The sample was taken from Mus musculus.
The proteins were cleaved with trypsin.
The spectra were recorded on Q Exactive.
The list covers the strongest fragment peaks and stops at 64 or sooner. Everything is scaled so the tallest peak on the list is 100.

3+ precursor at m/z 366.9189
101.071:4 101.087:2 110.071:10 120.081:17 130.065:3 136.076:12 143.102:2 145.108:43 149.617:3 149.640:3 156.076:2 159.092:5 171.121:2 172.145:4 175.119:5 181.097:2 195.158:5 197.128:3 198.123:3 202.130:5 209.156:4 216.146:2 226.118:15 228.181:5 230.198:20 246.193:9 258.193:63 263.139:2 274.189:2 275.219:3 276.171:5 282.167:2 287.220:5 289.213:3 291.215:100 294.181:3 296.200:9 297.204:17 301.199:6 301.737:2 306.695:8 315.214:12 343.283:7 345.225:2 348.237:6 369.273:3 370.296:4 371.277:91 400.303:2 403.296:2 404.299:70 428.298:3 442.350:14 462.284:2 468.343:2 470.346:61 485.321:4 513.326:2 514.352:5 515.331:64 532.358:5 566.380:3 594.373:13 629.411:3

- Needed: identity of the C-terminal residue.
  Lysine, i.e. K.

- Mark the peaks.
  291.215 -> y(1), 404.299 -> y(2), 532.358 -> y(3), 629.411 -> y(4), 258.193 -> b(1), 371.277 -> b(2), 470.346 -> b(3), 274.189 -> y(1)-NH3, 515.331 -> y(3)-NH3, 306.695 -> y(4)-NH3++, 230.198 -> a(1), 343.283 -> a(2), 442.350 -> a(3), 197.128 -> internal VP, 198.123 -> internal PQ-CO, 226.118 -> internal PQ, 101.071 -> imm Q, 145.108 -> whole tag

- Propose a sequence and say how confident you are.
    [iTRAQ4plex]-IIVPQLK[iTRAQ4plex], 99%

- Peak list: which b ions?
  b1, b2 and b3.

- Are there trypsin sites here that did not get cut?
  No.